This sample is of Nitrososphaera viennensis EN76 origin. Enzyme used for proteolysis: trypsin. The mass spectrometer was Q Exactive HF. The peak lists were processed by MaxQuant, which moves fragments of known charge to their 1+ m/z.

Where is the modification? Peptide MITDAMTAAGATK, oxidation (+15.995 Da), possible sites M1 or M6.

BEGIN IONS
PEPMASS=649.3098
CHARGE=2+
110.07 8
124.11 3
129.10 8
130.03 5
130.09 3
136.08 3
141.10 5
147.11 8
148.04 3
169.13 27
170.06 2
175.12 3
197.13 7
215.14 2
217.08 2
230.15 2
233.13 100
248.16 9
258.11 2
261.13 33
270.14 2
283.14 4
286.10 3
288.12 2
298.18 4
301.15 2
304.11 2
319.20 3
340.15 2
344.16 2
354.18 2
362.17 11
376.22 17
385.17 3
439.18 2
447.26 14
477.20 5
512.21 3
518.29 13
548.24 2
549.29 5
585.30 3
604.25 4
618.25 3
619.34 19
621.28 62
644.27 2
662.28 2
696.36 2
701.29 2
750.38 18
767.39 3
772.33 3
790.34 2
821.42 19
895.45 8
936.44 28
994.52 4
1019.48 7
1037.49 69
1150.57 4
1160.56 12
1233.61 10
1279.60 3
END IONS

The modification sits at M1, so the peptide is M[+15.9949]ITDAMTAAGATK. Evidence: b2 at 261.13, y10 at 936.44 and y11 at 1037.49. Fits M1. Does not fit M6.

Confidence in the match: very strong
Peak identities: 129.10 y1-H2O, 130.09 y1-NH3, 147.11 y1, 197.13 b2-CH4SO, 215.14 int(IT), 217.08 int(TD), 230.15 y2-H2O, 233.13 a2, 248.16 y2, 261.13 b2, 288.12 int(TDA), 298.18 b3-CH4SO, 301.15 int(TAAG), 319.20 y3, 344.16 b3-H2O, 362.17 b3, 376.22 y4, 447.26 y5, 477.20 b4, 518.29 y6, 548.24 b5, 619.34 y7, 750.38 y8, 821.42 y9, 936.44 y10, 1019.48 y11-H2O, 1037.49 y11, 1150.57 y12